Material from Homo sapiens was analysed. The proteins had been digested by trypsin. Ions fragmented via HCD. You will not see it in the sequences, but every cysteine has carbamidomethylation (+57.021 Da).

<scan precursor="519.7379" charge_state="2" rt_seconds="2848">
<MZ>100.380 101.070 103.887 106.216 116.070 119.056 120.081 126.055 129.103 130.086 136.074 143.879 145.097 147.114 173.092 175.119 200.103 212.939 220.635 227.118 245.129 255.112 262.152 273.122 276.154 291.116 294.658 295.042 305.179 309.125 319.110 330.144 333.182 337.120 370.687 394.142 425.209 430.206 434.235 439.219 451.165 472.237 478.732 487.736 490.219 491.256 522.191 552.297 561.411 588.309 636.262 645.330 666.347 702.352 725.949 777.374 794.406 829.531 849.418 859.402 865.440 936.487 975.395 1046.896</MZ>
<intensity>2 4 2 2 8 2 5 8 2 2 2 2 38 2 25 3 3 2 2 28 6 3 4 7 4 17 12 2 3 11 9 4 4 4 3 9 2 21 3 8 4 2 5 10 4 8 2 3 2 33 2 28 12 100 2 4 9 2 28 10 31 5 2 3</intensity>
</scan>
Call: (+42.01)-M(+15.99)FGGPGTASR, probability 99%
Modified residues: acetylation on the N-terminus and oxidation on M1 | Calculated monoisotopic mass: 1037.4600 Da | Precursor error: +1.2 ppm | Source protein: Vimentin (VIM, P08670) | Position in protein: 14-23 | Species: Homo sapiens | Neutral mass: 1037.461 Da
Peaks accounted for: 702.35 [y8]; 145.10 [TA-28 internal]; 588.31 [y6]; 645.33 [y7]; 849.42 [y9]; 173.09 [TA internal]; 294.66 [y6(2+)]; 309.13 [a2]; 487.74 [precursor-64(2+)]; 394.14 [b3]; 319.11 [b2-18]; 491.26 [y5]; 273.12 [b2-64]; 120.08 [immonium F]; 262.15 [y2]; 330.14 [b3-64]; 451.17 [b4]; 337.12 [b2]; 434.24 [y4]; 175.12 [y1]; 425.21 [y9(2+)]